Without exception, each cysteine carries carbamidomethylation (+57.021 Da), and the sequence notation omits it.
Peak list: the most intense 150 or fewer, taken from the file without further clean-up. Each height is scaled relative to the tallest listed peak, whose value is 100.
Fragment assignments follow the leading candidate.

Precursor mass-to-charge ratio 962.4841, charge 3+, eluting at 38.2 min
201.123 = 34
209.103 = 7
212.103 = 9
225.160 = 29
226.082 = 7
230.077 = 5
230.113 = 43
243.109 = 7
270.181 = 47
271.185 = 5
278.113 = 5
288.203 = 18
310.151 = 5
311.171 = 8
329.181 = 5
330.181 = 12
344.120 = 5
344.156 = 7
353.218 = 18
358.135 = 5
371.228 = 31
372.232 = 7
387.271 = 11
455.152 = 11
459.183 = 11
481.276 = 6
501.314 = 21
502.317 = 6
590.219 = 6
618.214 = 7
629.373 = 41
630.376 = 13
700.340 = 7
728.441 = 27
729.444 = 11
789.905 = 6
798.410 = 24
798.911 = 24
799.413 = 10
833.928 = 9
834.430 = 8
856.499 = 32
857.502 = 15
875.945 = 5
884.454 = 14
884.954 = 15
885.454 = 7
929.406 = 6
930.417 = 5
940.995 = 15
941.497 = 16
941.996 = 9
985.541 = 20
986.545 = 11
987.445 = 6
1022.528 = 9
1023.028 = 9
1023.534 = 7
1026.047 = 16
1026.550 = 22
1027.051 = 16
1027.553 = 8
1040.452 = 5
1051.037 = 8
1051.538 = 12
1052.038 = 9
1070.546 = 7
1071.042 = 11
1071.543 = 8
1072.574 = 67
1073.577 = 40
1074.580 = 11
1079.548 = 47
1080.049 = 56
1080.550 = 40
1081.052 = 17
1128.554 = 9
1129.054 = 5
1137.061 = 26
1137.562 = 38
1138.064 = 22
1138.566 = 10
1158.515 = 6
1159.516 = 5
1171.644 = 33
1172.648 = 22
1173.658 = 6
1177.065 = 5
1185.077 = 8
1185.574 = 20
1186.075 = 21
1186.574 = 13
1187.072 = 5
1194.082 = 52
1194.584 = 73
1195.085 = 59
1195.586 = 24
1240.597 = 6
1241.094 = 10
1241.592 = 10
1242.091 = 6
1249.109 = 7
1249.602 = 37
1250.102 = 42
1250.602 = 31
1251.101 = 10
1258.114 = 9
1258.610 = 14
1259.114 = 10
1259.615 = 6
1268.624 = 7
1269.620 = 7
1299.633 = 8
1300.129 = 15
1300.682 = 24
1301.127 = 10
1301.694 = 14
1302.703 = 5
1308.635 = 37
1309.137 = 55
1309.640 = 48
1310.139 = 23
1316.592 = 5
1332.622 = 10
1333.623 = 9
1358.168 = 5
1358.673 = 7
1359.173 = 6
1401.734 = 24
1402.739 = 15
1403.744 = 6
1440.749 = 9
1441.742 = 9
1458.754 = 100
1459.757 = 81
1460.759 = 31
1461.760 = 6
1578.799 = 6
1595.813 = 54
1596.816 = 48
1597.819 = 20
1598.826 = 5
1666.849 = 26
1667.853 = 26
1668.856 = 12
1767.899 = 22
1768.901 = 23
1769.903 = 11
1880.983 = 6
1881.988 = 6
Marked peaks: y2 at 288.20, y3 at 387.27, y4 at 501.31, y5 at 629.37, y6 at 728.44, y7 at 856.50, y8 at 985.54, y9 at 1072.57, y10 at 1171.64, y11 at 1300.68, y12 at 1401.73, y13 at 1458.75, y14 at 1595.81, y14^2 at 798.41, y15 at 1666.85, y15^2 at 833.93, y16 at 1767.90, y16^2 at 884.45, y17 at 1880.98, y17^2 at 941.00, y18^2 at 1022.53, y19^2 at 1051.04, y20^2 at 1079.55, y21^2 at 1137.06, y22^2 at 1194.08, y23^2 at 1258.11, y24^2 at 1308.64, y25^2 at 1358.17, b3 at 270.18, b4 at 371.23, b25^2 at 1299.63, y13-H2O at 1440.75, y14-NH3 at 1578.80, y16-NH3^2 at 875.95, y20-H2O^2 at 1070.55, y20-NH3^2 at 1071.04, y21-NH3^2 at 1128.55, y22-H2O^2 at 1185.08, y22-NH3^2 at 1185.57, y23-H2O^2 at 1249.11, y23-NH3^2 at 1249.60, y24-NH3^2 at 1300.13, b4-H2O at 353.22, b5-H2O at 481.28, b10-H2O at 987.45, b24-H2O^2 at 1241.09, int. VT at 201.12, int. AH at 209.10, int. TQ-H2O at 212.10, int. ND at 230.08, int. TQ at 230.11, int. QN at 243.11, int. GGY at 278.11, int. TAH at 310.15, int. VTQ-H2O at 311.17, int. VTQ at 329.18, int. NDGG at 344.12, int. TQN at 344.16, int. QND at 358.14, int. TQND at 459.18, b3 isotope at 271.19, b4 isotope at 372.23, y4 isotope at 502.32, y5 isotope at 630.38, y6 isotope at 729.44, y14^2 isotope at 798.91, y14^2 2nd isotope at 799.41, y15^2 isotope at 834.43, y7 isotope at 857.50, y16^2 isotope at 884.95, y16^2 2nd isotope at 885.45, y17^2 isotope at 941.50, y17^2 2nd isotope at 942.00, y8 isotope at 986.55, y18^2 isotope at 1023.03, y18^2 2nd isotope at 1023.53, y19^2 isotope at 1051.54, y19^2 2nd isotope at 1052.04, y20-NH3^2 isotope at 1071.54, y9 isotope at 1073.58, y9 2nd isotope at 1074.58, y20^2 isotope at 1080.05, y20^2 2nd isotope at 1080.55, y20^2 3rd isotope at 1081.05, y21-NH3^2 isotope at 1129.05, y21^2 isotope at 1137.56, y21^2 2nd isotope at 1138.06, y21^2 3rd isotope at 1138.57, y10 isotope at 1172.65, y10 2nd isotope at 1173.66, y22-NH3^2 isotope at 1186.08, y22-NH3^2 2nd isotope at 1186.57, y22-NH3^2 3rd isotope at 1187.07, y22^2 isotope at 1194.58, y22^2 2nd isotope at 1195.09, y22^2 3rd isotope at 1195.59, b24-H2O^2 isotope at 1241.59, b24-H2O^2 2nd isotope at 1242.09, y23-NH3^2 isotope at 1250.10, y23-NH3^2 2nd isotope at 1250.60, y23-NH3^2 3rd isotope at 1251.10, y23^2 isotope at 1258.61, y23^2 2nd isotope at 1259.11, y23^2 3rd isotope at 1259.62, y11 isotope at 1301.69, y11 2nd isotope at 1302.70, y24^2 isotope at 1309.14, y24^2 2nd isotope at 1309.64, y24^2 3rd isotope at 1310.14, y25^2 isotope at 1358.67, y25^2 2nd isotope at 1359.17, y12 isotope at 1402.74, y12 2nd isotope at 1403.74, y13-H2O isotope at 1441.74, y13 isotope at 1459.76, y13 2nd isotope at 1460.76, y13 3rd isotope at 1461.76, y14 isotope at 1596.82, y14 2nd isotope at 1597.82, y14 3rd isotope at 1598.83, y15 isotope at 1667.85, y15 2nd isotope at 1668.86, y16 isotope at 1768.90, y16 2nd isotope at 1769.90, y17 isotope at 1881.99
Top candidate: GLVTQNDGGYLTAHGTEVSEQVQNVIR
Chance of being right: 0.99
Could also be: none
Modified residues: none
Formula: C122H197N37O44
Monoisotopic mass: 2884.4315 Da
Error: -0.4 ppm
Intensity explained: 91%
Bond coverage: 24 of 26
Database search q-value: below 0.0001
Source protein: TIGR02647 family protein (VSAL_I1005, B6EIP6)
Protein's organism: Aliivibrio salmonicida
Stretches of unproven order: G1-L2, I26-R27

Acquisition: The sample derives from Aliivibrio salmonicida LFI1238. Conditions of this sample: strain: LFI1238; medium: minimal medium with 1% beta-chitin as sole carbon source; time: mid-exponential phase. The proteins had been digested by trypsin. Spectra were acquired by HCD fragmentation; the instrument was Q Exactive.